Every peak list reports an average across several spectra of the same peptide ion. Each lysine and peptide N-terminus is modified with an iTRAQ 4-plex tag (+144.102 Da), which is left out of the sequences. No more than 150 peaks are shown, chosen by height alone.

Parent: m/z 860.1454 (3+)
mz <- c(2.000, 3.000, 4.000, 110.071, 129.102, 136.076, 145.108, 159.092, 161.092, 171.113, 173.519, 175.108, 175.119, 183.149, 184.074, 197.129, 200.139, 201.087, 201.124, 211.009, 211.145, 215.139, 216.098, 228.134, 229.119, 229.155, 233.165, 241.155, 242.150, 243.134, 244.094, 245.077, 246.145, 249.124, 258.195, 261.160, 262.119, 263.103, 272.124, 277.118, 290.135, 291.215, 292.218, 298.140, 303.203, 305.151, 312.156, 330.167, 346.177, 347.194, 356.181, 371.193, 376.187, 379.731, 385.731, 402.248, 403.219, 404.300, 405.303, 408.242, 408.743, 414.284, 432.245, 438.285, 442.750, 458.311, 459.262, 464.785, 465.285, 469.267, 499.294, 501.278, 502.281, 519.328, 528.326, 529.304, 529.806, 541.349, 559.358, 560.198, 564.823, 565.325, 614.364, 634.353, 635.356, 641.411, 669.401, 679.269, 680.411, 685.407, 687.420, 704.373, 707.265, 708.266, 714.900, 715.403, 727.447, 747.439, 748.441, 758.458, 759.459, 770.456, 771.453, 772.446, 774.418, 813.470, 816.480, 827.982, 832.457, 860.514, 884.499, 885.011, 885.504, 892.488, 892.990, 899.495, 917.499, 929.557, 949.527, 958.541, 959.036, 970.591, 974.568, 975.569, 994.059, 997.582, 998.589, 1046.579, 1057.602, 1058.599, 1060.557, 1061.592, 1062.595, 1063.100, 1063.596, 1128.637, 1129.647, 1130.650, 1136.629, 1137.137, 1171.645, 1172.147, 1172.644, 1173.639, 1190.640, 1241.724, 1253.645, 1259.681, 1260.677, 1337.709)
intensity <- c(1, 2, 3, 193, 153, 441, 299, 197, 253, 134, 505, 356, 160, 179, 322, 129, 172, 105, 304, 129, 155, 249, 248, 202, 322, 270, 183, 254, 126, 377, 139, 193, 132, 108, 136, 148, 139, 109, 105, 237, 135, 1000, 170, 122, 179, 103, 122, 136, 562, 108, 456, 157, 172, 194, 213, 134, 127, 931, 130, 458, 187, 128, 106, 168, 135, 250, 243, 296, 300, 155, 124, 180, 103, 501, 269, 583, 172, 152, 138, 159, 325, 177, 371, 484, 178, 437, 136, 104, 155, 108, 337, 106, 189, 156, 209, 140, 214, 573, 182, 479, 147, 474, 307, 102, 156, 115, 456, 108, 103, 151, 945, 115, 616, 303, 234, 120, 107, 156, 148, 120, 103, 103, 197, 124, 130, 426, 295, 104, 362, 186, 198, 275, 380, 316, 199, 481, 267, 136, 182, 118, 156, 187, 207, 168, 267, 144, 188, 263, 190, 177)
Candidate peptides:
#1 ISLTQAGLEALFESNLLDDLK | almost certain
Modified residues: only the fixed ones | Explained intensity: 27% | Stretches of unproven order: S2-L3, G7-E9, N15-L16
Labelled peaks: 145.108 is cleaved tag | 242.150 is internal AGL | 258.195 is b1 | 291.215 is y1 | 292.218 is y1 13C | 371.193 is internal AGLE | 404.300 is y2 | 405.303 is y2 13C | 458.311 is b3 | 519.328 is y3 | 541.349 is b4-H2O | 559.358 is b4 | 634.353 is y4 | 635.356 is y4 13C | 669.401 is b5-H2O | 687.420 is b5 | 747.439 is y5 | 748.441 is y5 13C | 758.458 is b6 | 759.459 is b6 13C | 774.418 is y20(3+) | 974.568 is y7 | 975.569 is y7 13C | 1057.602 is b9 | 1058.599 is b9 13C | 1061.592 is y8 | 1128.637 is b10 | 1129.647 is b10 13C | 1130.650 is b10 13C2 | 1190.640 is y9 | 1241.724 is b11 | 1337.709 is y10

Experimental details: Sample from Plasmodium falciparum. Fragmentation method: HCD.